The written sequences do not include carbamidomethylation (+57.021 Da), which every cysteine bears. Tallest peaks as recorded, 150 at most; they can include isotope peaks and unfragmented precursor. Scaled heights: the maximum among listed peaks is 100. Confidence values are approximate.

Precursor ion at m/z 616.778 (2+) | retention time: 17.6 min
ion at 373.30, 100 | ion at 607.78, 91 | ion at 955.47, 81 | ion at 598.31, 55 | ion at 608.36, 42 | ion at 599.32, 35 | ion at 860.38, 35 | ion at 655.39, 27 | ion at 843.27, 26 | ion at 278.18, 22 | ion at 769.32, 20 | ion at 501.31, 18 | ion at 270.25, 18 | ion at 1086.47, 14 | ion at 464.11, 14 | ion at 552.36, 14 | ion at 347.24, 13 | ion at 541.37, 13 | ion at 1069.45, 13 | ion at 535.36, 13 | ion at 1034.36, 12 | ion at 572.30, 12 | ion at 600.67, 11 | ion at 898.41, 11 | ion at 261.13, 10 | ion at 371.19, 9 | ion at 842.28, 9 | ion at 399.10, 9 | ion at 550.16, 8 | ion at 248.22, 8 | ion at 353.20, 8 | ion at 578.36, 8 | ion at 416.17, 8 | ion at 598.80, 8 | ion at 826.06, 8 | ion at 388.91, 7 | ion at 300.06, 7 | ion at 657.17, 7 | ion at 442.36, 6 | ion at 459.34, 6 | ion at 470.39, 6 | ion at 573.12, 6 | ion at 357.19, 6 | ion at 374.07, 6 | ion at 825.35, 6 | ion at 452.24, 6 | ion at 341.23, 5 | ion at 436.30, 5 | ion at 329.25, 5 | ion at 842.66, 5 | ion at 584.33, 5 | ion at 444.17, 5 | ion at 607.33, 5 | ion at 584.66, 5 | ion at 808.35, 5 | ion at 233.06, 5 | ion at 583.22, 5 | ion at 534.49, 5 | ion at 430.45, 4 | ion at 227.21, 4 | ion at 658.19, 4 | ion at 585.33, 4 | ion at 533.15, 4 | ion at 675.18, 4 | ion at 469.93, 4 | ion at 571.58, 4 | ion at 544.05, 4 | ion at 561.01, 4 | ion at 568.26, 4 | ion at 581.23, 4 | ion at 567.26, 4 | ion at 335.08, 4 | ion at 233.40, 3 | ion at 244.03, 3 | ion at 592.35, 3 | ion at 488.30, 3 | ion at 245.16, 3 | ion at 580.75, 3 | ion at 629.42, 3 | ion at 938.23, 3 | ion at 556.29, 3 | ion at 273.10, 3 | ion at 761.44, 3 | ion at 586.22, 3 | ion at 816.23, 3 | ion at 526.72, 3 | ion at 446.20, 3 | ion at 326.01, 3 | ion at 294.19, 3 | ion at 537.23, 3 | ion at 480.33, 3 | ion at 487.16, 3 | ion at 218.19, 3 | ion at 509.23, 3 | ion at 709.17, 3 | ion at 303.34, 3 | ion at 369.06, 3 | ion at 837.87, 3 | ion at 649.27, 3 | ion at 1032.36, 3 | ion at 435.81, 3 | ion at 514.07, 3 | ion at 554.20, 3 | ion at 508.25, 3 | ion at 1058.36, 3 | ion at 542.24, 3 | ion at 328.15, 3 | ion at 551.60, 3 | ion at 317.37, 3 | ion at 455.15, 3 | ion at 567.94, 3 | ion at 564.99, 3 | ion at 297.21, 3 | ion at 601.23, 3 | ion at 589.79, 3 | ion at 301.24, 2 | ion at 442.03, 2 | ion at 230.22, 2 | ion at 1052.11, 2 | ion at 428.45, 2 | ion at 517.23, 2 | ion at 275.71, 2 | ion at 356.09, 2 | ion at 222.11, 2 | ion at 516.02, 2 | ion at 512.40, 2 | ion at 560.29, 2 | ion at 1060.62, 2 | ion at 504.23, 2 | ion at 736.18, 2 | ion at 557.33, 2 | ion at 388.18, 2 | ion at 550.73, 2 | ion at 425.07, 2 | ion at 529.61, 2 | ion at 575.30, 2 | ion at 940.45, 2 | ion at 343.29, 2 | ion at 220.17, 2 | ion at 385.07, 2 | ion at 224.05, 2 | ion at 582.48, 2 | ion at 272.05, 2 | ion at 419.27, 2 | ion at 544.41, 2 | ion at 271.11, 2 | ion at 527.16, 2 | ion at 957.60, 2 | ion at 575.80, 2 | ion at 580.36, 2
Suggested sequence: YNGENGGPAPEK
Certainty: 0.99
Next best: none found
Formula: C52H77N15O20 | Calculated mass: 1231.5469 Da | Bonds covered: 10 of 11 | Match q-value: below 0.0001 | Neutral mass: 1231.541 Da | Order not shown by the fragments: P10-E11
Assignments:
| m/z | ion |
|---|---|
| 373.30 | y(3) |
| 444.17 | y(4) |
| 541.37 | y(5) |
| 598.31 | y(6) |
| 655.39 | y(7) |
| 769.32 | y(8) |
| 898.41 | y(9) |
| 955.47 | y(10) |
| 535.36 | y(11)^2 |
| 278.18 | b(2) |
| 335.08 | b(3) |
| 464.11 | b(4) |
| 578.36 | b(5) |
| 860.38 | b(9) |
| 1086.47 | b(11) |
| 580.36 | y(6)-H2O |
| 261.13 | b(2)-NH3 |
| 446.20 | b(4)-H2O |
| 560.29 | b(5)-H2O |
| 842.28 | b(9)-H2O |
| 843.27 | b(9)-NH3 |
| 550.16 | a(5) |
| 1069.45 | y(11) or b(11)-NH3 |
| 607.78 | prec-H2O^2 |
| 542.24 | y(5) 13C |

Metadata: In terms of species, the sample is from Prymnesium parvum. Recorded for this sample: strain: 12B1; material: lyophilized cell pellet; extract: tryptic peptides (urea/SDS lysate). The enzyme used for digestion was trypsin. Precursors were fragmented using CID; instrument: Orbitrap Fusion. Fragments were measured at unit resolution, so match them within 0.5 m/z.